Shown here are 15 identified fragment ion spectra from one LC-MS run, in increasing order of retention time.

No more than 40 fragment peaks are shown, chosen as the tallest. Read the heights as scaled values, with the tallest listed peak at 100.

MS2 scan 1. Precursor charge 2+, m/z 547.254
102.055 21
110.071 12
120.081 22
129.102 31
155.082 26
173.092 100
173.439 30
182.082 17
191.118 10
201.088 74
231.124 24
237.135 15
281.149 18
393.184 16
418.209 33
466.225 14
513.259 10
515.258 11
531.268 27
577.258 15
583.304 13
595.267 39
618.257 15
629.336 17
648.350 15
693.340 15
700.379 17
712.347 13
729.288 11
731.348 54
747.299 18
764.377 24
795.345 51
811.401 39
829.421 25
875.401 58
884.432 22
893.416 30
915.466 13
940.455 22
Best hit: AEEAM(ox)KHVY [0.99]
PTMs: oxidation on M5
Peak identities: {"102.06": "imm. E", "110.07": "imm. H", "173.09": "a2", "182.08": "y1", "201.09": "b2", "237.14": "int(HV)", "281.15": "y2", "418.21": "y3", "515.26": "prec-CH4SO++", "693.34": "y5", "700.38": "y6-CH4SO", "764.38": "y6", "795.35": "b7-H2O", "829.42": "y7-CH4SO", "875.40": "y7-H2O", "893.42": "y7"}

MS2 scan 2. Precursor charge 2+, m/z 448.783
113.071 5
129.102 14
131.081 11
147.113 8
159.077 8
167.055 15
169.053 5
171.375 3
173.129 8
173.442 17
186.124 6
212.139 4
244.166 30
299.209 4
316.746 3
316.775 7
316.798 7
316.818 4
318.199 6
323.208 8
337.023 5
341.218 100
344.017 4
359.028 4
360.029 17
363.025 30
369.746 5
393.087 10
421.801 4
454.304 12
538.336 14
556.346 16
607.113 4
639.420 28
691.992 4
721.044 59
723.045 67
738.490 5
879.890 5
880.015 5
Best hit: GTVGKLPPK [0.99]
PTMs: none
Peak identities: {"129.10": "y1-H2O", "131.08": "a2", "147.11": "y1", "159.08": "b2", "186.12": "int(GK)", "244.17": "y2", "299.21": "int(GKL)", "318.20": "b7-H2O++", "323.21": "y3-H2O", "341.22": "y3", "369.75": "y7++", "454.30": "y4", "538.34": "b6-H2O", "556.35": "b6", "639.42": "y6", "738.49": "y7"}

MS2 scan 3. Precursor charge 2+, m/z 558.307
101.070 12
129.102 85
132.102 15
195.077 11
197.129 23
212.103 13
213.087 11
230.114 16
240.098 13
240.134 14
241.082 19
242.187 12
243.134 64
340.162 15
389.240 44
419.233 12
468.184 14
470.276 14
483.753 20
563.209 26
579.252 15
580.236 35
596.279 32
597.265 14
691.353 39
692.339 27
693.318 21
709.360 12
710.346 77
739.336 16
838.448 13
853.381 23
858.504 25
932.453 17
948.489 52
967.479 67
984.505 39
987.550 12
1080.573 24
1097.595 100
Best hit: QENNKIKEL [0.99]
PTMs: none
Peak identities: {"101.07": "a1", "132.10": "y1", "230.11": "a2", "240.10": "b2-H2O", "241.08": "b2-NH3", "242.19": "int(KI)", "243.13": "y2-H2O", "389.24": "y3", "419.23": "b7-H2O++", "468.18": "b4-H2O", "483.75": "b8-H2O++", "596.28": "b5-H2O", "597.27": "b5-NH3", "709.36": "b6-H2O", "710.35": "b6-NH3", "838.45": "b7-NH3", "858.50": "y7", "967.48": "b8-NH3", "984.51": "b8", "987.55": "y8"}

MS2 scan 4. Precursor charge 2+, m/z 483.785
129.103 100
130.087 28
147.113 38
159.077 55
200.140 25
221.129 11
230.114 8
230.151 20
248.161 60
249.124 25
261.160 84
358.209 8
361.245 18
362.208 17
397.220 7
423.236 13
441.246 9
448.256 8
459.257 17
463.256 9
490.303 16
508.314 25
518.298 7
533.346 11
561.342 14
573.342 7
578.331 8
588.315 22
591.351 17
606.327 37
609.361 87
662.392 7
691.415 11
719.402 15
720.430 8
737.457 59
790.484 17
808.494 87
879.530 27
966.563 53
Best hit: SAAKTFITK [0.99]
PTMs: none
Peak identities: {"129.10": "y1-H2O", "130.09": "y1-NH3", "147.11": "y1", "159.08": "b2", "200.14": "int(AK)", "221.13": "b5-H2O++", "230.11": "b3", "230.15": "y2-H2O", "248.16": "y2", "249.12": "int(TF)", "261.16": "int(FI)", "358.21": "b4", "361.25": "y3", "362.21": "int(TFI)", "441.25": "b5-H2O", "448.26": "int(AKTF)", "459.26": "b5", "463.26": "int(TFIT)", "490.30": "y4-H2O", "508.31": "y4", "578.33": "a6", "588.32": "b6-H2O", "591.35": "y5-H2O", "606.33": "b6", "609.36": "y5", "720.43": "y6-NH3", "737.46": "y6", "790.48": "y7-H2O", "808.49": "y7", "879.53": "y8", "966.56": "prec"}

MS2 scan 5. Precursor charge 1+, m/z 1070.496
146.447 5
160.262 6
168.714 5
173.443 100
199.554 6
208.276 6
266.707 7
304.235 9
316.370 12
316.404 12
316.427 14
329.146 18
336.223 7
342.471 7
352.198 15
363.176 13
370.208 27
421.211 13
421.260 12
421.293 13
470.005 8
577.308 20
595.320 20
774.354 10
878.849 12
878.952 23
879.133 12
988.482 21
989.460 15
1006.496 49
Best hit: AEQM(ox)PQHTL [0.90]
PTMs: oxidation on M4
Peak identities: {"329.15": "b3", "352.20": "y3-H2O", "370.21": "y3", "577.31": "y5-H2O", "595.32": "y5", "774.35": "b7-CH4SO", "1006.50": "prec-CH4SO"}

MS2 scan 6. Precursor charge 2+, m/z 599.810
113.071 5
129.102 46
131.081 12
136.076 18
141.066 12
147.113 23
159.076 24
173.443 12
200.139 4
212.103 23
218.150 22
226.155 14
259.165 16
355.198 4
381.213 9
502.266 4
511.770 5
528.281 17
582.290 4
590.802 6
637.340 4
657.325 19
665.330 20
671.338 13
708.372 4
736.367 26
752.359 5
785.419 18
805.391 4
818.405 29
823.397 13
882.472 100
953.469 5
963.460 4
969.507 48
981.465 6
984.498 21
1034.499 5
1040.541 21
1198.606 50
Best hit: GTASPKEFYAK [0.99]
PTMs: none
Peak identities: {"129.10": "y1-H2O", "131.08": "a2", "136.08": "imm. Y", "141.07": "b2-H2O", "147.11": "y1", "159.08": "b2", "200.14": "y2-H2O", "212.10": "b3-H2O", "218.15": "y2", "226.16": "int(PK)", "355.20": "int(PKE)", "381.21": "y3", "502.27": "int(PKEF)", "511.77": "y9-H2O++", "528.28": "y4", "590.80": "prec-H2O++", "657.33": "y5", "665.33": "int(PKEFY)", "671.34": "b7", "736.37": "int(PKEFYA)", "785.42": "y6", "818.41": "b8", "882.47": "y7", "953.47": "a9", "963.46": "b9-H2O", "969.51": "y8", "981.47": "b9", "1034.50": "b10-H2O", "1040.54": "y9", "1198.61": "prec"}

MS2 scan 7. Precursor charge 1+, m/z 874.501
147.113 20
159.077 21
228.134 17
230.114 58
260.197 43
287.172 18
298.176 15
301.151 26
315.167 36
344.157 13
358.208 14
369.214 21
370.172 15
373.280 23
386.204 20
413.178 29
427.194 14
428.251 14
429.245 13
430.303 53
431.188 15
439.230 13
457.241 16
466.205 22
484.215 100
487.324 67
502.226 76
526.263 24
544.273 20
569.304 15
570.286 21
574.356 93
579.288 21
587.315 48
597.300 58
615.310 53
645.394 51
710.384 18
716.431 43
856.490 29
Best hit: SAAASGGLLK [0.99]
PTMs: none
Peak identities: {"147.11": "y1", "159.08": "b2", "228.13": "int(GGL)", "230.11": "b3", "260.20": "y2", "301.15": "b4", "315.17": "int(SGGL)", "370.17": "b5-H2O", "373.28": "y3", "427.19": "b6-H2O", "430.30": "y4", "484.22": "b7-H2O", "487.32": "y5", "502.23": "b7", "574.36": "y6", "587.32": "a8", "597.30": "b8-H2O", "615.31": "b8", "645.39": "y7", "710.38": "b9-H2O", "716.43": "y8", "856.49": "prec-H2O"}

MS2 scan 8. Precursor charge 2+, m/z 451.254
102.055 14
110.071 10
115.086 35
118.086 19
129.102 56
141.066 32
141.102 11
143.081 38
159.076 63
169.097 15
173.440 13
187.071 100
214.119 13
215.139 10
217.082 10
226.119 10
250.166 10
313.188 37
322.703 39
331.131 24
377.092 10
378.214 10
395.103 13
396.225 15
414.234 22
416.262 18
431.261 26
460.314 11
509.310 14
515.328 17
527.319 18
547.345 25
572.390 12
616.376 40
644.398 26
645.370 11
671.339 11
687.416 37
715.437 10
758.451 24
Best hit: GEAPSKTLV [0.99]
PTMs: none
Peak identities: {"102.06": "imm. E", "118.09": "y1", "159.08": "a2", "187.07": "b2", "313.19": "int(PSK)", "322.70": "y6++", "414.23": "y8-NH3++", "460.31": "y4", "527.32": "int(PSKTL)", "547.35": "y5", "644.40": "y6", "671.34": "b7", "715.44": "y7"}

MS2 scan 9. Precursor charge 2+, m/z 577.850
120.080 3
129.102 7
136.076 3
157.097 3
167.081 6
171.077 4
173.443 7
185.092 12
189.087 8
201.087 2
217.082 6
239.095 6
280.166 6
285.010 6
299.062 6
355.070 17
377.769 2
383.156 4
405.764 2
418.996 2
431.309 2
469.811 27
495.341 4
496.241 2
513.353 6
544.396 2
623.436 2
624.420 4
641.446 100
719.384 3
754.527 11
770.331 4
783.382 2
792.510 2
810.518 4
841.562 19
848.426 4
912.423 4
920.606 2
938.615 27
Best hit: TDPSIPIRKK [0.99]
PTMs: none
Peak identities: {"129.10": "y1-H2O", "157.10": "int(PS-CO)", "167.08": "int(PS-H2O)", "185.09": "int(PS)", "189.09": "a2", "217.08": "b2", "377.77": "y6++", "383.16": "b4-H2O", "431.31": "y3", "469.81": "y8++", "495.34": "int(PIRK)", "496.24": "b5-H2O", "544.40": "y4", "624.42": "y5-NH3", "641.45": "y5", "754.53": "y6", "841.56": "y7", "920.61": "y8-H2O", "938.62": "y8"}

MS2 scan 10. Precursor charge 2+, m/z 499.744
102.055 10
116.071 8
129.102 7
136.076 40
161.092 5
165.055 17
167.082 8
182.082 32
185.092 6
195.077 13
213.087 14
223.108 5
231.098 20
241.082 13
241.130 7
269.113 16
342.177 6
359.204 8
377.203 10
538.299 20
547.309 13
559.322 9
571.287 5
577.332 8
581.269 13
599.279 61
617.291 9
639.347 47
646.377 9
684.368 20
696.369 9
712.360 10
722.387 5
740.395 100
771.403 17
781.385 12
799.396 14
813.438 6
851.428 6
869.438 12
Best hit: EETTRISY [0.99]
PTMs: none
Peak identities: {"102.06": "a1", "136.08": "imm. Y", "182.08": "y1", "231.10": "a2", "241.08": "b2-H2O", "269.11": "y2", "359.20": "int(TTR)", "538.30": "y4", "599.28": "b5-H2O", "617.29": "b5", "639.35": "y5", "712.36": "b6-H2O", "722.39": "y6-H2O", "740.40": "y6", "799.40": "b7-H2O", "851.43": "y7-H2O", "869.44": "y7"}

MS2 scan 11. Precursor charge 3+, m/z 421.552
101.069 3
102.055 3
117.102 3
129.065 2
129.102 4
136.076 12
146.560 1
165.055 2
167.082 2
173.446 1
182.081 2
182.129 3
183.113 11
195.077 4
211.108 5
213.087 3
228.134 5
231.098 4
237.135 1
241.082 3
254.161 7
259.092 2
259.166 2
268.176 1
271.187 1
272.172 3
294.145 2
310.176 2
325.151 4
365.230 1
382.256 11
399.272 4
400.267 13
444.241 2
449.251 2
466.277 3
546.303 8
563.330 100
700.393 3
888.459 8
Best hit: EEVQVDPRKY [0.99]
PTMs: none
Peak identities: {"101.07": "imm. Q", "102.06": "a1", "136.08": "imm. Y", "182.08": "y1", "213.09": "int(DP)", "228.13": "int(VQ)", "231.10": "a2", "241.08": "b2-H2O", "254.16": "int(PR)", "259.09": "b2", "310.18": "y2", "382.26": "int(PRK)", "444.24": "y7-H2O++", "449.25": "y3-NH3", "466.28": "y3", "546.30": "y4-NH3", "563.33": "y4", "888.46": "y7-NH3"}

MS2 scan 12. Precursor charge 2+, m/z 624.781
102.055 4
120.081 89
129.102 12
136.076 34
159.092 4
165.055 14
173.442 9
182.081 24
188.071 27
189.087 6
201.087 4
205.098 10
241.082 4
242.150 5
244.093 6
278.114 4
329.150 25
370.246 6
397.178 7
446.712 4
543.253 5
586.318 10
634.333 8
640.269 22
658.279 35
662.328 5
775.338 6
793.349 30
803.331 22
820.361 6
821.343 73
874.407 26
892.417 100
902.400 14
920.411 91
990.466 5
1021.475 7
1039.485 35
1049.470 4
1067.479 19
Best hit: EEQRDYVFY [0.99]
PTMs: none
Peak identities: {"102.06": "a1", "120.08": "imm. F", "136.08": "imm. Y", "182.08": "y1", "241.08": "b2-H2O", "329.15": "y2", "543.25": "b4", "640.27": "b5-H2O", "658.28": "b5", "793.35": "a6", "803.33": "b6-H2O", "821.34": "b6", "892.42": "a7", "902.40": "b7-H2O", "920.41": "b7", "990.47": "y7", "1039.49": "a8", "1049.47": "b8-H2O", "1067.48": "b8"}

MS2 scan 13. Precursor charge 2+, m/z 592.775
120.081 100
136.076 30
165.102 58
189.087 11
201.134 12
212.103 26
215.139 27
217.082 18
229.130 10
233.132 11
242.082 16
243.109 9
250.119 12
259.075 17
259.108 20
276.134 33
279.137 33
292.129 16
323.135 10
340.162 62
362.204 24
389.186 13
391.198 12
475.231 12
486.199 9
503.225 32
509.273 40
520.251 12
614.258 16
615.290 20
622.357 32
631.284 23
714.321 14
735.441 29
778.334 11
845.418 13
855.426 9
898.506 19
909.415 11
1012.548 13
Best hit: FQPNQYQM(ox)L [0.90]
PTMs: oxidation on M8
Peak identities: {"120.08": "imm. F", "136.08": "imm. Y", "215.14": "y2-CH4SO", "259.11": "b2-NH3", "276.13": "b2", "279.14": "y2", "340.16": "int(QPN)", "389.19": "y3-H2O", "503.23": "int(PNQY)", "615.29": "b5", "631.28": "int(PNQYQ)", "845.42": "y7-CH4SO", "909.42": "y7"}

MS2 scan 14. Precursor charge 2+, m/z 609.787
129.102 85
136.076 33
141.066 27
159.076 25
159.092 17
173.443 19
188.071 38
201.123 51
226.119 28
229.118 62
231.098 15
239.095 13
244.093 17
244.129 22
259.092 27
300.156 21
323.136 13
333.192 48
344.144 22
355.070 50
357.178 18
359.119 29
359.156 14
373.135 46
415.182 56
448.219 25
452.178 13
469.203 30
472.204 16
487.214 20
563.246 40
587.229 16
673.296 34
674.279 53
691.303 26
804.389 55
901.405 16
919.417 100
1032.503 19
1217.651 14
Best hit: ADIDIQDDKW [0.99]
PTMs: none
Peak identities: {"159.08": "a2", "159.09": "imm. W", "201.12": "int(DI-CO)", "229.12": "int(DI)", "244.09": "int(QD)", "244.13": "int(DK)", "300.16": "b3", "333.19": "y2", "344.14": "int(DID)", "357.18": "int(DIQ)", "359.12": "int(QDD)", "359.16": "int(DDK)", "415.18": "b4", "448.22": "y3", "472.20": "int(DIQD)", "487.21": "int(QDDK)", "563.25": "y4", "673.30": "y5-H2O", "674.28": "y5-NH3", "691.30": "y5", "804.39": "y6", "901.41": "y7-H2O", "919.42": "y7", "1032.50": "y8"}

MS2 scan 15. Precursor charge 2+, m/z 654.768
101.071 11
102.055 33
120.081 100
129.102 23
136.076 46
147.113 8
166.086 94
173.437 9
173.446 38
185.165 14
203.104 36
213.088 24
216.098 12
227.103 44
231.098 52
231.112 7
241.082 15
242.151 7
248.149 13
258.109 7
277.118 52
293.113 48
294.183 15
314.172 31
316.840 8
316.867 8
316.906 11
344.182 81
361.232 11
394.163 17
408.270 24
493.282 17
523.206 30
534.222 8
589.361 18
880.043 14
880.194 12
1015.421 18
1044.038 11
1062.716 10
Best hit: TEYEFSQEEF [0.90]
PTMs: none
Peak identities: {"101.07": "imm. Q", "102.06": "imm. E", "120.08": "imm. F", "136.08": "imm. Y", "166.09": "y1", "203.10": "a2", "213.09": "b2-H2O", "216.10": "int(SQ)", "231.10": "b2", "258.11": "int(QE)", "277.12": "y2-H2O", "293.11": "int(EY)", "394.16": "b3", "523.21": "b4", "534.22": "y4-H2O"}

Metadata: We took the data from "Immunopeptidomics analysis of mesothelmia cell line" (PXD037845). The sample was obtained from Homo sapiens. Which protease was used? None; the peptides were measured undigested. MS/MS acquired on Orbitrap Fusion.